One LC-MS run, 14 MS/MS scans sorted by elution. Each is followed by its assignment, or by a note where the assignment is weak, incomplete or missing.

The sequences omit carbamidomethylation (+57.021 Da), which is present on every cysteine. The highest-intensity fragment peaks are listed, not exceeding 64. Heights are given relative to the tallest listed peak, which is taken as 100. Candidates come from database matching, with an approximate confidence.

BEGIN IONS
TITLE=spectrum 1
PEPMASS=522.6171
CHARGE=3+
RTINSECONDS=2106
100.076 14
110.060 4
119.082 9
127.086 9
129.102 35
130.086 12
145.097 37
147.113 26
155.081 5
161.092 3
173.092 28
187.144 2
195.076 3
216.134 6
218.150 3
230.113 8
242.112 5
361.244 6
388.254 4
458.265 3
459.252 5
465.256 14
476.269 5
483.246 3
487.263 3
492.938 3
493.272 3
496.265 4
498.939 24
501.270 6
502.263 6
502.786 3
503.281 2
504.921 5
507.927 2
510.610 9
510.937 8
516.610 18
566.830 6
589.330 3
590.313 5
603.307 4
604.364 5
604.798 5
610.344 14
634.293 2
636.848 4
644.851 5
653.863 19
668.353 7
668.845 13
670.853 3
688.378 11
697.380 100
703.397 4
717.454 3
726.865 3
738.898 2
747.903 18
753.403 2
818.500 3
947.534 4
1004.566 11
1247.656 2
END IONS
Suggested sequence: ATSSSKGETLKDTIK, 0.99
Mods: none
Bonds covered: 13 of 14
Assignments:
y1-H2O	129.10
y1-NH3	130.09
a2	145.10
y1	147.11
b2-H2O	155.08
b2	173.09
int. SK	216.13
b3-H2O	242.11
y3	361.24
y4-H2O	458.27
y4-NH3	459.25
y13^3	465.26
y4	476.27
y14^3	498.94
y9^2	502.79
precursor-H2O^3	516.61
y10^2	566.83
b12^2	603.31
y5	604.36
y11^2	610.34
y12-H2O^2	644.85
y12^2	653.86
y13-H2O^2	688.38
y13^2	697.38
y6	717.45
y14-H2O^2	738.90
y14^2	747.90
y7	818.50
y8	947.53
y9	1004.57

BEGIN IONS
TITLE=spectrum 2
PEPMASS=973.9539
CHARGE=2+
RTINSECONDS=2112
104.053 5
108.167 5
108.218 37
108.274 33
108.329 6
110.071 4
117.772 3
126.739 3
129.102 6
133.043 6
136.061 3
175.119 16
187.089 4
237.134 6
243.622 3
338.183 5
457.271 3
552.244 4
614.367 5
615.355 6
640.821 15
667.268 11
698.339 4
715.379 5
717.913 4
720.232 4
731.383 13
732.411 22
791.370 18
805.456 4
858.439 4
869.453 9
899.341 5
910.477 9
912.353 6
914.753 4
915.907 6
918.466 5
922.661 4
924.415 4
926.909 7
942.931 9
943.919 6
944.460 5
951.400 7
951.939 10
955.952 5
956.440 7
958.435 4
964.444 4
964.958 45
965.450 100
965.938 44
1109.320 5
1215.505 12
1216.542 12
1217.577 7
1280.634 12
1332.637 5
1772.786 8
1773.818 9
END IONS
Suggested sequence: VHEGEDFTNADRGSKER, 0.99
Mods: none
Bonds covered: 8 of 16
Assignments:
imm H	110.07
y1	175.12
b2	237.13
a3	338.18
b5	552.24
y11^2	640.82
b6	667.27
y12^2	698.34
y6-NH3	715.38
y6	732.41
y14^2	791.37
y16-NH3^2	915.91
y8	918.47
y16^2	924.42
precursor-H2O^2	964.96
precursor-NH3^2	965.45
b11	1215.51
y11	1280.63
b16	1772.79

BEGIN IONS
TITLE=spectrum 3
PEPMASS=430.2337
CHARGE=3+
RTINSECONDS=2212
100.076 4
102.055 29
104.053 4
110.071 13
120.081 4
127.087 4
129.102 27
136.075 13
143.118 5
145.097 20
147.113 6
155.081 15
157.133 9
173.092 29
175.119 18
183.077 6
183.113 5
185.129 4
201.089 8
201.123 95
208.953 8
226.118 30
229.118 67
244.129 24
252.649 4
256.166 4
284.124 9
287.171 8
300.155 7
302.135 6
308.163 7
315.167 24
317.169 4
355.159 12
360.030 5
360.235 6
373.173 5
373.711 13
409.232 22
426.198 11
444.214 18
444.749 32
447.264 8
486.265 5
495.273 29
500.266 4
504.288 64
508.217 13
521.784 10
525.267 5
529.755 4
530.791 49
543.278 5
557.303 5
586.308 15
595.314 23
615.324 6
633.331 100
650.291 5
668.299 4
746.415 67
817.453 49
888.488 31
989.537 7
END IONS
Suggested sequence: VEATAAIEGSGKR, 0.99
Mods: none
Bonds covered: 11 of 12
Assignments:
imm E	102.06
int. AT-CO	145.10
int. AT-H2O	155.08
int. AI-CO	157.13
int. AT	173.09
y1	175.12
int. EA-H2O	183.08
int. AI	185.13
int. EA	201.09
a2	201.12
int. ATA-H2O	226.12
b2	229.12
int. ATA	244.13
y5^2	252.65
int. AAI	256.17
int. EAT-H2O	284.12
b3	300.16
int. EAT	302.14
y6-H2O^2	308.16
int. ATAA	315.17
y6^2	317.17
y3	360.24
int. EATA	373.17
y7^2	373.71
y8^2	409.23
y9^2	444.75
y4	447.26
y10-H2O^2	486.27
y10^2	495.27
y5	504.29
y11-H2O^2	521.78
b6-H2O	525.27
y11^2	530.79
b6	543.28
y12-H2O^2	586.31
y12^2	595.31
y6-H2O	615.32
y6	633.33
y7	746.42
y8	817.45
y9	888.49
y10	989.54

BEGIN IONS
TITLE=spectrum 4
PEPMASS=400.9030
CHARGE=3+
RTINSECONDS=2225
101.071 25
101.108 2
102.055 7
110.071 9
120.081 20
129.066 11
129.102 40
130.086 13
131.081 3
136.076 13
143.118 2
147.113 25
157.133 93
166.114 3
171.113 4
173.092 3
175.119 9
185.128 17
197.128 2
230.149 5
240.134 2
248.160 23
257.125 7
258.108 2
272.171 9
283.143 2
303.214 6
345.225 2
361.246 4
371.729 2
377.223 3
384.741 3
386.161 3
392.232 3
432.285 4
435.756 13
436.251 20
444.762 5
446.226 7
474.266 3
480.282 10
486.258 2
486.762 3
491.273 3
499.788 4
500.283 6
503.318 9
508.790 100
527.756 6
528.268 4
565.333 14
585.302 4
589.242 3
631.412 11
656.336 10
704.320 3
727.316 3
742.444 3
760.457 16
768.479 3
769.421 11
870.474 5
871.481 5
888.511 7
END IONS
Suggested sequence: ALGAQEKAAITK, 0.99
Mods: none
Bonds covered: 11 of 11
Assignments:
imm Q	101.07
imm K	101.11
imm E	102.06
int. GA	129.07
y1-H2O	129.10
y1-NH3	130.09
int. LG-CO	143.12
y1	147.11
a2	157.13
int. LG	171.11
b2	185.13
y2-H2O	230.15
y2	248.16
int. GAQ	257.13
int. QE	258.11
y3	361.25
y7-H2O^2	371.73
y11^3	377.22
y4	432.29
y8-H2O^2	435.76
y8-NH3^2	436.25
y8^2	444.76
y9^2	480.28
y10-H2O^2	499.79
y10-NH3^2	500.28
y5	503.32
y10^2	508.79
y11^2	565.33
y6	631.41
y7-H2O	742.44
y7	760.46
b8	769.42
y8-NH3	871.48
y8	888.51

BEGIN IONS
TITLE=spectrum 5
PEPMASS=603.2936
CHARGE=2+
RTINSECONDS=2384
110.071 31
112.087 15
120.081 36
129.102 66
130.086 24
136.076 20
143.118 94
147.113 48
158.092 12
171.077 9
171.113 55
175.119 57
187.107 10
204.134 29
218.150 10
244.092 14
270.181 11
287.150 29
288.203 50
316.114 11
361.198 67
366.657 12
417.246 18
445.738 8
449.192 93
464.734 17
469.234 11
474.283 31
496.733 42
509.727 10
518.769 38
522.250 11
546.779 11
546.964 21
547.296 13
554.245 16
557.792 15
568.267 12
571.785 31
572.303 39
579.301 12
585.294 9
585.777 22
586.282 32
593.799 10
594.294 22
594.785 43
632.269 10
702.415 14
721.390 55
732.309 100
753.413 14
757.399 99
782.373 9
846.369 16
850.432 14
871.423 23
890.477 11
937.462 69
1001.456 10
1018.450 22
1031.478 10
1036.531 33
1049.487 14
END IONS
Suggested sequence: GIFRPADNCR, 0.90
Mods: only the fixed ones
Bonds covered: 4 of 9
Assignments:
imm R-NH3	112.09
imm F	120.08
a2	143.12
y1-NH3	158.09
b2	171.11
y1	175.12
y6^2	366.66
y3	449.19
b4	474.28
y8-NH3^2	509.73
precursor-H2O^2	594.29
precursor-NH3^2	594.79
y6	732.31
b7	757.40
y8-NH3	1018.45
b9	1031.48
Looks chimeric with: GIVSEPDKAYK (2+, m/z 603.82): y1 147.11, b3 270.18, y6 721.39, y7 850.43, y8 937.46, y9 1036.53

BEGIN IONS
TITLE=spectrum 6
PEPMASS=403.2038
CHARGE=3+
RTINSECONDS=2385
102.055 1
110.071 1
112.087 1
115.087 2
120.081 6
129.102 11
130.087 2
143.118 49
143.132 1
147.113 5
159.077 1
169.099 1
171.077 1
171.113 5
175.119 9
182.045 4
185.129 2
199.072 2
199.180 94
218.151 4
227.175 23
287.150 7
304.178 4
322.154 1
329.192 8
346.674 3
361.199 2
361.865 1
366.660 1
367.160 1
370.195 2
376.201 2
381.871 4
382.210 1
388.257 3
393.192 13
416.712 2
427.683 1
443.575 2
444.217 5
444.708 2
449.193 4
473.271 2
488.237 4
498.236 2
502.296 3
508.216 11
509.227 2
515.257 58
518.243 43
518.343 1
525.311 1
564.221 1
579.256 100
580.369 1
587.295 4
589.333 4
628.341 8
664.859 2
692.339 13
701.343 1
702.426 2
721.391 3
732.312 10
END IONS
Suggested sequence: DM[+15.9949]DKLSNGLAK, 0.90
Mods: oxidation on M2
Bonds covered: 7 of 10
Assignments:
y1-H2O	129.10
y1-NH3	130.09
y1	147.11
b2-CH4SO	199.07
y2	218.15
precursor-CH4SO^3	381.87
y4	388.26
y9^2	473.27
y5	502.30
y6	589.33
y7	702.43
Looks chimeric with: LIADAM[+15.9949]R (2+, m/z 403.22): y1 175.12, b2 227.18, y2 322.15, y3 393.19, y4 508.22, y5 579.26, y6 692.34

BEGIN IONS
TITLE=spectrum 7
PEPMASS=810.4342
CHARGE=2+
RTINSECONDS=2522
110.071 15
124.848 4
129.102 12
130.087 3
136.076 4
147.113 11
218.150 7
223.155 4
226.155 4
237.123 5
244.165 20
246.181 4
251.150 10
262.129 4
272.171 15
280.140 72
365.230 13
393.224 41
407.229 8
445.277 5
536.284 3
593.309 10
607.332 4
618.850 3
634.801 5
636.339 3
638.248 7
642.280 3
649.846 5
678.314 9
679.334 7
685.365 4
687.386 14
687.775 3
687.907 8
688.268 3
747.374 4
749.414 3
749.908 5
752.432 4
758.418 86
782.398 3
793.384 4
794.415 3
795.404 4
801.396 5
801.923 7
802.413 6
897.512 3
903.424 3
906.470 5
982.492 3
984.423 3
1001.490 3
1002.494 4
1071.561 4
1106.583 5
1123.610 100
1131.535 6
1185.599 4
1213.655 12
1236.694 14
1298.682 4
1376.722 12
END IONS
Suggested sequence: VKITRGDVAGTDYPK, 0.60
Assignments:
y1-H2O	129.10
y1-NH3	130.09
imm Y	136.08
y1	147.11
y2-H2O	226.16
y2	244.17
y3	407.23
b12^2	607.33
precursor-NH3^2	801.92
b12	1213.66
b13	1376.72

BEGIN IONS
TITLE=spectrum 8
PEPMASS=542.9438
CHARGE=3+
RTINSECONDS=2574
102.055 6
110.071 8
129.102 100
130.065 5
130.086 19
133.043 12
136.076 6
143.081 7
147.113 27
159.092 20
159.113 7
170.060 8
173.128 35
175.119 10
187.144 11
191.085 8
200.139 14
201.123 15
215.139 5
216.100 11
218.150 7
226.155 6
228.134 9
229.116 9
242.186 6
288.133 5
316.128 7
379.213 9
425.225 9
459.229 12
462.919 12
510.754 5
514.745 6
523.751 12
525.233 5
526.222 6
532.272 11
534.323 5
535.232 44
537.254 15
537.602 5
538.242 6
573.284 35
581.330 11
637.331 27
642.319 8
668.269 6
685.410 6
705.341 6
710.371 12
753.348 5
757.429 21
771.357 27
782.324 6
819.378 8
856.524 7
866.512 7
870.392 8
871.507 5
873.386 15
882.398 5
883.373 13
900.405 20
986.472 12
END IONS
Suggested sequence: [-17.0265]-QEIKVECPKEANAK, 0.99
Mods: cyclisation to pyroglutamate on the N-terminus
Bonds covered: 9 of 13
Assignments:
imm E	102.06
y1-H2O	129.10
y1-NH3	130.09
imm C(cam)	133.04
y1	147.11
y2-H2O	200.14
y2-NH3	201.12
y2	218.15
y7^2	379.21
y11^3	425.23
y8^2	459.23
y12^3	462.92
y9-H2O^2	514.75
y9^2	523.75
y5	532.27
y10^2	573.28
b5	581.33
y11^2	637.33
b12^2	705.34
b6	710.37

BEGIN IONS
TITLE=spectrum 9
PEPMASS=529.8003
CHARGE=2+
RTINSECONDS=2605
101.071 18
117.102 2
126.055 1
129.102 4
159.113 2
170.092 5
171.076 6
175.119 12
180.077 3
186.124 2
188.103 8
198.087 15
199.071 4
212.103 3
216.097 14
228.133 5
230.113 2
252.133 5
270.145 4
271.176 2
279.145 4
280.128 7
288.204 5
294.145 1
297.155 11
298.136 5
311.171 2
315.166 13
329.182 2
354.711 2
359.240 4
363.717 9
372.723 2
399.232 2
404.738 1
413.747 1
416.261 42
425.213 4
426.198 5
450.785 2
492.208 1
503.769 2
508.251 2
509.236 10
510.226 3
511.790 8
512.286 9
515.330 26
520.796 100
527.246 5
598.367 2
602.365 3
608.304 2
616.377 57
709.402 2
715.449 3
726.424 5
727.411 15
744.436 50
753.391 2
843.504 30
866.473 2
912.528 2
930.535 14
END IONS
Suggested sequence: QSVQTVGAIR, 0.99
Mods: none
Bonds covered: 9 of 9
Assignments:
a1	101.07
y1	175.12
a2	188.10
b2-H2O	198.09
b2-NH3	199.07
int. QT-H2O	212.10
b2	216.10
int. VQ	228.13
int. QT	230.11
y2-NH3	271.18
y2	288.20
b3-H2O	297.16
b3-NH3	298.14
int. VQT-H2O	311.17
b3	315.17
int. VQT	329.18
y3	359.24
y7-H2O^2	363.72
y7^2	372.72
y4-NH3	399.23
y8-NH3^2	413.75
y4	416.26
b4-H2O	425.21
b4-NH3	426.20
y5	515.33
precursor-H2O^2	520.80
b5-NH3	527.25
y6-H2O	598.37
y6	616.38
y7-H2O	726.42
y7-NH3	727.41
y7	744.44
b8-H2O	753.39
y8	843.50
b9-H2O	866.47
y9-H2O	912.53
y9	930.54

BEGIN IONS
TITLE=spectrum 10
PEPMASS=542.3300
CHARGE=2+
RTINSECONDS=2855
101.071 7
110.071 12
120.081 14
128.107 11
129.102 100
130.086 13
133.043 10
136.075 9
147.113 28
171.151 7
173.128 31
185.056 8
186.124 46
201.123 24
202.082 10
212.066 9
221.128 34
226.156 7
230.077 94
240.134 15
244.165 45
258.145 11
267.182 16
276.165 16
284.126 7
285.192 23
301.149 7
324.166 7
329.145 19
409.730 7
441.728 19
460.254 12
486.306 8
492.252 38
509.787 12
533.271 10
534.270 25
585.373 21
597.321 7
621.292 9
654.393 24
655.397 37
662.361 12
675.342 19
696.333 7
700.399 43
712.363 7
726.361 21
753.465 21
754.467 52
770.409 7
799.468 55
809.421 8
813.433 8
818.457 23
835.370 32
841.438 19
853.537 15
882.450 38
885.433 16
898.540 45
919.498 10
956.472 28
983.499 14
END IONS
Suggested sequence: GKVVDVLTPR, 0.99
Mods: none
Bonds covered: 5 of 9
Assignments:
b2	186.12
b3-H2O	267.18
b3	285.19
y4	486.31
y5	585.37
y6	700.40
y7	799.47
y8	898.54

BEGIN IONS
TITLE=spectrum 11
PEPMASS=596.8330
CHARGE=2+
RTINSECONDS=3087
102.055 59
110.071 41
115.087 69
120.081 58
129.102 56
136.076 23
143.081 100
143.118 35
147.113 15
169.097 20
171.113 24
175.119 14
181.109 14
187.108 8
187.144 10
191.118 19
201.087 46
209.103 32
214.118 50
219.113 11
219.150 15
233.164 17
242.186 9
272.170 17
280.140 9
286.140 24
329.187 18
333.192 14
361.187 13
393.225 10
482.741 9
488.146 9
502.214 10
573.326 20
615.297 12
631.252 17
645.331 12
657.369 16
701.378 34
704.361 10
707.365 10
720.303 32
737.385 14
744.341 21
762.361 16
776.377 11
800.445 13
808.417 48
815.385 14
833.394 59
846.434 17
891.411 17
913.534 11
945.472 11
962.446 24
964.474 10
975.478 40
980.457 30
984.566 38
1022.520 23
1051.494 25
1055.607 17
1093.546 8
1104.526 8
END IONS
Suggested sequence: HAALVPMQVAR, 0.99
Mods: none
Bonds covered: 6 of 10
Assignments:
imm H	110.07
y1	175.12
a2	181.11
b2	209.10
b3	280.14
b4	393.23
y6	701.38
y7	800.45
y8	913.53
y9	984.57
y10	1055.61
Looks chimeric with: AAAFIKEDEEA (2+, m/z 597.29): b2 143.08, b3 214.12, b4 361.19, y6 720.30, y7 833.39, b8 846.43, b9 975.48, y8 980.46, y9 1051.49, b10 1104.53

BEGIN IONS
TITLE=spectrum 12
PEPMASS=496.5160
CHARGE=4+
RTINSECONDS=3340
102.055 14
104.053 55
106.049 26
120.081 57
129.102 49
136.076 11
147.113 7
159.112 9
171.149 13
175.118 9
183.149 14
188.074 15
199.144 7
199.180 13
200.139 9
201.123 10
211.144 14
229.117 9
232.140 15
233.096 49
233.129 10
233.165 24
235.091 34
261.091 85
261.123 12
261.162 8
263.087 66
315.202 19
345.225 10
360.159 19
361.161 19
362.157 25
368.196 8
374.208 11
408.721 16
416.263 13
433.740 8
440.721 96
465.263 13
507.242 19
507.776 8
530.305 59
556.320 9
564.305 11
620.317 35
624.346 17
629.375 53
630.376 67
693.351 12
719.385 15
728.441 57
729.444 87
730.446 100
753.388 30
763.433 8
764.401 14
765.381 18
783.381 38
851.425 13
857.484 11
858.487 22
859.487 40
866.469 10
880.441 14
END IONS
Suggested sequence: EGLKSGEIGVFLETAHPAK, 0.90
Mods: none
Bonds covered: 5 of 18
Assignments:
a1	102.06
imm F	120.08
y1-H2O	129.10
y1	147.11
y2-H2O	200.14
y2-NH3	201.12
y3	315.20
y7-H2O^2	368.20
y8^2	433.74
y6	624.35
y7	753.39
y8	866.47

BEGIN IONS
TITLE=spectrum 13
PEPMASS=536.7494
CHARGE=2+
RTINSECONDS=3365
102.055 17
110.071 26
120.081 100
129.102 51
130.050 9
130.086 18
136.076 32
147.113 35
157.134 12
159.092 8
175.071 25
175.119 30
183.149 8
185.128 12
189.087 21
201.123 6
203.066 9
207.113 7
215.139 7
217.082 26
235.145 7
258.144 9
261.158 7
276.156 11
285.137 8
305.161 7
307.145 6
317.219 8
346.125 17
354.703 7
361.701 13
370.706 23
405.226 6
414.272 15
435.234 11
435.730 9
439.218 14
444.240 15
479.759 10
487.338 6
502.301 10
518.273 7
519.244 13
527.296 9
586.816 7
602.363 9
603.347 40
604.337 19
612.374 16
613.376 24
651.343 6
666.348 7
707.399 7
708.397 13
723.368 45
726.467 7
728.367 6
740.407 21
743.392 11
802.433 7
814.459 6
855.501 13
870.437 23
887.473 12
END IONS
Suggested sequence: DSFGNIYEK, 0.99
Mods: none
Bonds covered: 6 of 8
Assignments:
imm E	102.06
imm F	120.08
y1-H2O	129.10
y1-NH3	130.09
imm Y	136.08
y1	147.11
a2	175.07
b2	203.07
y2-H2O	258.14
y2	276.16
y3	439.22
y5	666.35
y6	723.37
y7	870.44
Looks chimeric with: SEELPTPGLK (2+, m/z 535.79): b2 217.08, y3 317.22, b3 346.13, y4 414.27, y6 612.37

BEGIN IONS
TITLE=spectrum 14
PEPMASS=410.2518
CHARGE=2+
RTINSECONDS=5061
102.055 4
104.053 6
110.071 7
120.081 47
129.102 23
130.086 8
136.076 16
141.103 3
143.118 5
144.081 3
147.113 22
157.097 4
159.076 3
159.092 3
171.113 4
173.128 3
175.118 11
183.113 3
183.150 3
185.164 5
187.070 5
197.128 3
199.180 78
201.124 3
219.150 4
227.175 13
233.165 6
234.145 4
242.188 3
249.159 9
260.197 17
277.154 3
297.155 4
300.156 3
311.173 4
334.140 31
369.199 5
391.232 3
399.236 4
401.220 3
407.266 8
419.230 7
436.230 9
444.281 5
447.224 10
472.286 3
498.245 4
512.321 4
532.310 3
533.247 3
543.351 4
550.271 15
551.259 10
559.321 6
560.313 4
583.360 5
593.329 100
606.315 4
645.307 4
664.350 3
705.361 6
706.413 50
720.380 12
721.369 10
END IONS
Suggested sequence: IIGEFIK, 0.98
Mods: none
Bonds covered: 5 of 6
Assignments:
imm E	102.06
imm F	120.08
y1-H2O	129.10
y1-NH3	130.09
int. IG-CO	143.12
y1	147.11
int. GE-CO	159.08
int. IG	171.11
int. GE	187.07
a2	199.18
b2	227.18
y2-H2O	242.19
y2	260.20
int. IGE	300.16
int. GEF	334.14
y3	407.27
int. IGEF	447.22
a5	532.31
b5	560.31
y5	593.33
y6	706.41

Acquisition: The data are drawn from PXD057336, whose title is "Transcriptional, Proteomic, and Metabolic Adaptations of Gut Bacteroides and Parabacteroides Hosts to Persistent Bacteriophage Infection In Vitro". Digestion protease: trypsin. Acquired on Orbitrap Exploris 480 with HCD.